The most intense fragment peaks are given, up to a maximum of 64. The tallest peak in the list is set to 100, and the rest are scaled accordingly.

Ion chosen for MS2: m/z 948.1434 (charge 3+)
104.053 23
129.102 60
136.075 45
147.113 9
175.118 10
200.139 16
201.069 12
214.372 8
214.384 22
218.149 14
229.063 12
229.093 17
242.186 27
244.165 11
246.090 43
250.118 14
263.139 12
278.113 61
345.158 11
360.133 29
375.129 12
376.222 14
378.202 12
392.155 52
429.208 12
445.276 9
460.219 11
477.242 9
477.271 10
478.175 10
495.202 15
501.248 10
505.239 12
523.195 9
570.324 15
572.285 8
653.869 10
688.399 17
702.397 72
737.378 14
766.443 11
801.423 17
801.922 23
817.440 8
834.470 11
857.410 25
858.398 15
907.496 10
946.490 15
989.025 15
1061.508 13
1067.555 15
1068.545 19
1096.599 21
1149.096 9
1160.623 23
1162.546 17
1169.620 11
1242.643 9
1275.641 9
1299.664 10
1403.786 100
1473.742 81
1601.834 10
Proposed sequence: MNNYETLYVLKPTLTDEETAANIAK (confidence 0.99)
Modifications: none; Elemental formula: C125H200N30O43S; Error: -0.8 ppm; Matched intensity: 51%; Backbone bonds with an ion: 16 of 24; Stretches of unproven order: M1-N2, E5-L7, V9-L10, P12-T13, T19-A21, N22-I23
Ions assigned:
104.053 imm M
129.102 y1-H2O
136.075 imm Y
147.113 y1
200.139 y2-H2O
218.149 y2
229.063 b2-NH3
246.090 b2
360.133 b3
376.222 LYV internal
378.202 TLY internal
392.155 NNY internal
445.276 y4
477.271 TLYV internal
495.202 a4
523.195 b4
570.324 y6-NH3
688.399 y7
737.378 y14++
801.423 y15++
801.922 y15++ iso1
817.440 y8
907.496 y17++
946.490 y9
989.025 y18++
1061.508 y10
1160.623 y21++
1162.546 y11
1275.641 y12
1473.742 y14
1601.834 y15

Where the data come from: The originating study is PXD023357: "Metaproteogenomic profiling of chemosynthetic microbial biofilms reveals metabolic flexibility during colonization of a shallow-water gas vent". Sample conditions: organism: microbial mat metagenome (Epsilon- and Gammaproteobacteria); material: filamentous microbial biofilm; setting: shallow-water marine gas vent, about 3 m depth; extract: total protein, Laemmli buffer and urea, in-gel trypsin digest; method: label-free nanoLC-MS/MS, C18, Q Exactive HF, data-dependent acquisition. Digest: trypsin.